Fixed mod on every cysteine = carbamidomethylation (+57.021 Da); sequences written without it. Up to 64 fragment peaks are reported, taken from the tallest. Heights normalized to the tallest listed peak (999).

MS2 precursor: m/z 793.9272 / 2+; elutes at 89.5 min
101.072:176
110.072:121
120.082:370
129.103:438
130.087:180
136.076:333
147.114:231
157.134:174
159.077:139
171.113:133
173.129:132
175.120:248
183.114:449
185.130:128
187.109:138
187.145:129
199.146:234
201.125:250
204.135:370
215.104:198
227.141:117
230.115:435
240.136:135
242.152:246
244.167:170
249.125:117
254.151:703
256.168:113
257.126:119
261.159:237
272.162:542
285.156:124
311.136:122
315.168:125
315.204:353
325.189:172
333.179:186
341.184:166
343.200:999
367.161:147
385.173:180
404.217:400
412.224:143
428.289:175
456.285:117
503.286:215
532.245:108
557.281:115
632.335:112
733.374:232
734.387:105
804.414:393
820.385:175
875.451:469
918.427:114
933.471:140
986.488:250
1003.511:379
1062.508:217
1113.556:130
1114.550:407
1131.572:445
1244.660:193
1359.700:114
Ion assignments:
101.07	immonium Q
129.10	y1-H2O+
130.09	y1-NH3+
147.11	y1+
157.13	int AI-CO
159.08	int SA
171.11	int VA
173.13	a2+
183.11	b2-H2O+
185.13	int AI
187.11	y2-NH3+
201.13	b2+
204.14	y2+
230.12	int SAA
242.15	int IQ
244.17	a3+
254.15	b3-H2O+
256.17	int AAI
257.13	int QQ
272.16	b3+
315.17	y3-H2O+
315.20	a4+
325.19	b4-H2O+
333.18	y3+
343.20	b4+
404.22	y4+
428.29	a5+
456.29	b5+
503.29	y5+
557.28	y11-H2O++
632.34	y6+
733.37	y7+
804.41	y8+
875.45	y9+
986.49	y10-NH3+
1003.51	y10+
1113.56	y11-H2O+
1114.55	y11-NH3+
1131.57	y11+
1244.66	y12+
Putative peptide: LSAAIQQAATEVAEGK
Probability correct: 99%
Mods: none
Calculated monoisotopic mass: 1585.8312 Da
Cleavages seen: 14 of 15
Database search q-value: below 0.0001
Protein: fumarate hydratase (FUM12, A0A1D8PKV4)
Location: 94-109
Species: Candida albicans
Precursor neutral mass: 1585.840 Da
Residues whose order the peaks leave open: L1-S2

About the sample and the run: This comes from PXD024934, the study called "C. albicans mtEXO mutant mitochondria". Sample species: Candida albicans. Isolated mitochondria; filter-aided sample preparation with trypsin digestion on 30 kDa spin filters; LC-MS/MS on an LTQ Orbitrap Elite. Conditions of this sample: material: isolated mitochondria; extract: FASP trypsin digest. Digestion enzyme: trypsin. Acquisition details: instrument LTQ Orbitrap Elite, fragmentation HCD.